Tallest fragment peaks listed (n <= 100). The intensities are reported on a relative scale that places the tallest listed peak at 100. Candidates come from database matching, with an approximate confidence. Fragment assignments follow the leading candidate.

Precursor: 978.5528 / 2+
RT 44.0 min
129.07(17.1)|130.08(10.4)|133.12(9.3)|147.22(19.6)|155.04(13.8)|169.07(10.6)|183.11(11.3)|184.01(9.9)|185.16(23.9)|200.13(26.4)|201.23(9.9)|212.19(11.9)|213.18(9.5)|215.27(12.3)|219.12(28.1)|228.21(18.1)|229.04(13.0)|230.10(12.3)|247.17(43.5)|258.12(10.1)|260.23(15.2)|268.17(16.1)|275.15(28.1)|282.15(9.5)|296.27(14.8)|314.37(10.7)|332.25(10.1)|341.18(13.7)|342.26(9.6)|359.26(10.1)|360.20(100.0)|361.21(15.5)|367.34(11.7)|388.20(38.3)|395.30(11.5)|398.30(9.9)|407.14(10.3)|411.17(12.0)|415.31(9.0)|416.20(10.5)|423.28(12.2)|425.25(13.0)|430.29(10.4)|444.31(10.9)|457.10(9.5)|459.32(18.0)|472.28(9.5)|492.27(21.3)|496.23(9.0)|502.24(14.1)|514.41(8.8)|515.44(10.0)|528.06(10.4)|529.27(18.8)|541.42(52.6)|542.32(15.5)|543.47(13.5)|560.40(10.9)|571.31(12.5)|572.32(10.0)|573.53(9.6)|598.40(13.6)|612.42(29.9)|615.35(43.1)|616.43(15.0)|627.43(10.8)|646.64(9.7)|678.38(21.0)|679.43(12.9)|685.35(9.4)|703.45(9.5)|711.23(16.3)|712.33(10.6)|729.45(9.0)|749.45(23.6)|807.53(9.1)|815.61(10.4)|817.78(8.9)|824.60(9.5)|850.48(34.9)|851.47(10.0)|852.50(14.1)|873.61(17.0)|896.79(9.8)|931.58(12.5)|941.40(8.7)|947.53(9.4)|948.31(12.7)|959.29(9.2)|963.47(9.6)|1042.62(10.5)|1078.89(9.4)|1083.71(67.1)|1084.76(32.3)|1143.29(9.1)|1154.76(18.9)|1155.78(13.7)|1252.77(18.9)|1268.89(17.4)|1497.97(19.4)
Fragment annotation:
* 147.22 = y1 +K
* 260.23 = y2 +L
* 444.31 = y4 +AI
* 541.42 = y5 +P
* 612.42 = y6 +A
* 1083.71 = y10
* 1154.76 = y11 +A
* 1268.89 = y12 +N
* 1497.97 = y14 +TQ
* 749.45 = y14^2
* 247.17 = b2 +M(+15.99)V
* 360.20 = b3 +L
* 459.32 = b4 +V
* 560.40 = b5 +T
* 873.61 = b8 +QNA
* 219.12 = a2
* 332.25 = a3
* 361.21 = b3 13C
* 1084.76 = y10 13C
* 1155.78 = y11 13C
Call: M(+15.99)VLVTQNAPNFIAPAILK
Certainty: firm
Other contenders: -
Elemental formula: C90H150N22O24S | Calculated monoisotopic mass: 1955.0914 Da | Mass error: -0.2 ppm | Matched intensity: 35% | Bonds covered: 12 of 17 | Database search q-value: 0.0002 | Protein: Alkyl hydroperoxide reductase C (BU182, P57279) | Protein positions: 1-18 | Measured neutral mass: 1955.091 Da | Stretches of unproven order: M1-V2, P9-I12, A15-I16

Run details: Source species: Buchnera aphidicola str. APS (Acyrthosiphon pisum). Recorded for this sample: strain: APS (symbiont of Acyrthosiphon pisum); material: Buchnera cells isolated from pea aphids; host: Acyrthosiphon pisum line LSR1, 4th instar. Protease used: trypsin. Instrument: Orbitrap Fusion. MS2 resolution: low (0.5 m/z tolerance).